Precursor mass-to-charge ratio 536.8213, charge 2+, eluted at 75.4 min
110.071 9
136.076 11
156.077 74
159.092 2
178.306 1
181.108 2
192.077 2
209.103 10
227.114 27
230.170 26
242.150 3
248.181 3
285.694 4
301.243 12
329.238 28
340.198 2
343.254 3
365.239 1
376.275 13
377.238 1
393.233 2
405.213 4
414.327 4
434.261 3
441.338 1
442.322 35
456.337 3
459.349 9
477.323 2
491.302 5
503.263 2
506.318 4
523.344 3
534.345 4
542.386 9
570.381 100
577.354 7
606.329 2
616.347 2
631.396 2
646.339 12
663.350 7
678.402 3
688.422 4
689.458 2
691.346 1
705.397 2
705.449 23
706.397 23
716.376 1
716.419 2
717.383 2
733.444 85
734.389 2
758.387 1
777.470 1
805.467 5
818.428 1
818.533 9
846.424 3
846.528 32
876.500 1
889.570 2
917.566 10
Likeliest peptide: [TMT6plex]-VIQYLAH (prob. 0.99)
Mods: a TMT 6/10/11-plex tag on the N-terminus; Molecular formula: C48[13C]4H82N11[15N]O12; Calculated mass: 1071.6280 Da; Error: +0.1 ppm; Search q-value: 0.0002; Residues whose order the peaks leave open: none
Marked peaks:
m/z 156.077: y1+ +H
m/z 227.114: y2+ +A
m/z 340.198: y3+ +L
m/z 503.263: y4+ +Y
m/z 329.238: b1+ +[TMT6plex]-V
m/z 442.322: b2+ +I
m/z 570.381: b3+ +Q
m/z 733.444: b4+ +Y
m/z 846.528: b5+ +L
m/z 917.566: b6+ +A
m/z 209.103: y2-H2O+
m/z 716.419: b4-NH3+
m/z 301.243: a1+
m/z 414.327: a2+
m/z 542.386: a3+
m/z 705.449: a4+
m/z 818.533: a5+
m/z 889.570: a6+
m/z 242.150: IQ internal
m/z 405.213: IQY internal
m/z 110.071: imm. H
m/z 136.076: imm. Y
m/z 230.170: whole tag

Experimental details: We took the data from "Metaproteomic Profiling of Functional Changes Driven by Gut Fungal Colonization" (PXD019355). Sample: Mus musculus. Sample details: material: jejunal tissue. Proteins were digested with trypsin. Instrument: Orbitrap Fusion Lumos; fragmentation: HCD.